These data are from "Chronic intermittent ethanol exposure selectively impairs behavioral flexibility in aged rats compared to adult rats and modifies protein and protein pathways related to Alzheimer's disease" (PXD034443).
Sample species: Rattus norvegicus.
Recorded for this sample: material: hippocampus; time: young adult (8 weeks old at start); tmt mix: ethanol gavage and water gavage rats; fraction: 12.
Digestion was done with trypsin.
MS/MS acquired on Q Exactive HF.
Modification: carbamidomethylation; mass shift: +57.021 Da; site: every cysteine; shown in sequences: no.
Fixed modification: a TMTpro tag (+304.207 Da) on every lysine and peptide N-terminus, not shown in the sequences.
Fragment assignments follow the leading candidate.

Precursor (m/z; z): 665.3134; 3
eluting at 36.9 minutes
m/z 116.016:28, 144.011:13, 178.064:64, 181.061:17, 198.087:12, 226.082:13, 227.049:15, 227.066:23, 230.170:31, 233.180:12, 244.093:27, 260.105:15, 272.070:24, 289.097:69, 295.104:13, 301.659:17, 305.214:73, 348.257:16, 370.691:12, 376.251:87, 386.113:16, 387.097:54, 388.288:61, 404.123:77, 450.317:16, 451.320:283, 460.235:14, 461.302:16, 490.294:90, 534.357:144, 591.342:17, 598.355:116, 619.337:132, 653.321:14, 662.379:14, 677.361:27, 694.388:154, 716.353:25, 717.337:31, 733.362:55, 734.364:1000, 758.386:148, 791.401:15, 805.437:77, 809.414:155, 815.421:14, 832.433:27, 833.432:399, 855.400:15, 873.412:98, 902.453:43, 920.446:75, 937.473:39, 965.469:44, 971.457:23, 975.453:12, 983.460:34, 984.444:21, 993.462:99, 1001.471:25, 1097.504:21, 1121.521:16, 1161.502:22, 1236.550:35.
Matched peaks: 734.364 = b4; 833.432 = b5; 451.320 = y1; 809.414 = y4-CH4SO; 694.388 = y3-CH4SO; 758.386 = y3; 534.357 = y2-CH4SO; 619.337 = b3; 598.355 = y2; 993.462 = b6; 873.412 = y4; 490.294 = b2; 376.251 = b1; 805.437 = a5; 404.123 = CQD internal; 305.214 = whole tag; 289.097 = CQ internal; 965.469 = a6; 937.473 = y5-CH4SO; 1236.550 = b8; 983.460 = y5-H2O; 717.337 = b4-NH3; 244.093 = NE internal; 1001.471 = y5; 716.353 = b4-H2O; 1161.502 = y6; 1097.504 = y6-CH4SO; 984.444 = y5-NH3; 591.342 = a3; 348.257 = a1; 1121.521 = b7; 260.105 = VC internal; 855.400 = y4-H2O; 815.421 = b5-H2O; 226.082 = NE-H2O internal; 975.453 = b6-H2O
Putative peptide: ANEDVCQDCM[Oxidation]K [secure, 99%]
Mods: oxidation on M10 | Formula: C67[13C]14H134N18[15N]4O29S3 | Calculated monoisotopic mass: 1992.9200 Da | Bonds covered: 10 of 10 | Order not fixed by the main ion series: none